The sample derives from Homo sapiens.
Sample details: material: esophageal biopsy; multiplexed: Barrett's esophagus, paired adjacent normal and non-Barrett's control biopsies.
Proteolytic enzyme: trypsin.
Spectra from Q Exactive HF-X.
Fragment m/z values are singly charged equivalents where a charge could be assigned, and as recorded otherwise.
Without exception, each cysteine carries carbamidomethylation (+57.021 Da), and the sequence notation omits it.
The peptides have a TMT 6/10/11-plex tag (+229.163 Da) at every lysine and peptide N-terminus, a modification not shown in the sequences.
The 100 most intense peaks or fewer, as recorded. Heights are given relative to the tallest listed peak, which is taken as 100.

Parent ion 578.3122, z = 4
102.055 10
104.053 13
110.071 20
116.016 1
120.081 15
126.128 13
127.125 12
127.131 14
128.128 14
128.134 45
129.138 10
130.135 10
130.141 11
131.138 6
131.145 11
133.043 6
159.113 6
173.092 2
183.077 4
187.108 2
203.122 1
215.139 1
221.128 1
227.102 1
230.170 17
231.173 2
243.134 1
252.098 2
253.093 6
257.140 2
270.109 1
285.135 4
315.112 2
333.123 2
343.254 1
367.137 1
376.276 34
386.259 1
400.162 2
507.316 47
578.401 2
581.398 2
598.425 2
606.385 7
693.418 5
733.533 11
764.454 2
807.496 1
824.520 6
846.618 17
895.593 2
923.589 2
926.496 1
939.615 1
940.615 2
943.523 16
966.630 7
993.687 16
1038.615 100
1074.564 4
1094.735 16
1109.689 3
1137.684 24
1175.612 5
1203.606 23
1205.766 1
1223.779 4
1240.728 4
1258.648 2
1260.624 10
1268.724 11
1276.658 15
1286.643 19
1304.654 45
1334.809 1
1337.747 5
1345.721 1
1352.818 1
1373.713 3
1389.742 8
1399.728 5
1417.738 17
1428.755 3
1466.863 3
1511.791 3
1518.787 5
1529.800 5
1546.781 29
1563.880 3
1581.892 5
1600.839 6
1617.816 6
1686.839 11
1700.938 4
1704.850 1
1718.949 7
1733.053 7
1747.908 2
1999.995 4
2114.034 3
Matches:
- TIRPMDMETIEASVMK (near certain)
Mods: only the fixed ones
Calculated mass: 2309.2199 Da
Mass error: -0.1 ppm
Organism: Homo sapiens
Residues the ladder does not order: T1-D6
Marked peaks: 376.28 [y1]; 507.32 [y2]; 606.39 [y3]; 693.42 [y4]; 764.45 [y5]; 943.52 [b6]; 1074.56 [b7]; 1203.61 [b8]; 1304.65 [b9]; 1417.74 [b10]; 1546.78 [b11]; 1617.82 [b12]; 1704.85 [b13]; 926.50 [b6-NH3]; 1286.64 [b9-H2O]; 1399.73 [b10-H2O]; 1686.84 [b13-H2O]; 1175.61 [a8]; 1276.66 [a9]; 1389.74 [a10]; 1518.79 [a11]; 102.06 [E immonium]; 104.05 [M immonium]; 230.17 [cleaved tag]; 126.13 [reporter ion]; 127.13 [reporter ion]; 127.13 [reporter ion]; 128.13 [reporter ion]; 128.13 [reporter ion]; 129.14 [reporter ion]; 130.14 [reporter ion]; 130.14 [reporter ion]; 131.14 [reporter ion]; 131.15 [reporter ion]; 231.17 [cleaved tag M+1]